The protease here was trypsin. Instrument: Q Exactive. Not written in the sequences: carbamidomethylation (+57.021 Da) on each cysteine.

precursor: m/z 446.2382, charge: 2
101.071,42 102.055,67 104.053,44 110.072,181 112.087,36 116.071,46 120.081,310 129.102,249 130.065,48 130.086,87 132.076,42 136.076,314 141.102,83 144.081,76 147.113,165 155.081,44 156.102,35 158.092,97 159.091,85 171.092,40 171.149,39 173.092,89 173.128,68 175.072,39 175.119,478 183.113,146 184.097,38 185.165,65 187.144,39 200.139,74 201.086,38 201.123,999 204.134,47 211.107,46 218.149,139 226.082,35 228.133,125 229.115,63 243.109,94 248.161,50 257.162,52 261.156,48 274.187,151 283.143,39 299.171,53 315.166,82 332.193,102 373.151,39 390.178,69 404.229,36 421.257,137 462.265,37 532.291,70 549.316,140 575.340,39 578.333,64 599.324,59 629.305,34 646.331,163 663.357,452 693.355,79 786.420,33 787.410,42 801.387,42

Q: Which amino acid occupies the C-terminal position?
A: The residue is arginine (R).

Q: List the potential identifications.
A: DLNQFVR 0.99

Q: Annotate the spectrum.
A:
  175.119 y1
  274.187 y2
  421.257 y3
  549.316 y4
  663.357 y5
  229.115 b2
  158.092 y1-NH3
  257.162 y2-NH3
  404.229 y3-NH3
  532.291 y4-NH3
  646.331 y5-NH3
  211.107 b2-H2O
  201.123 a2
  315.166 a3
  200.139 int LN-CO
  228.133 int LN
  243.109 int NQ
  390.178 int NQF
  101.071 Imm-Q
  112.087 Imm-R-NH3
  120.081 Imm-F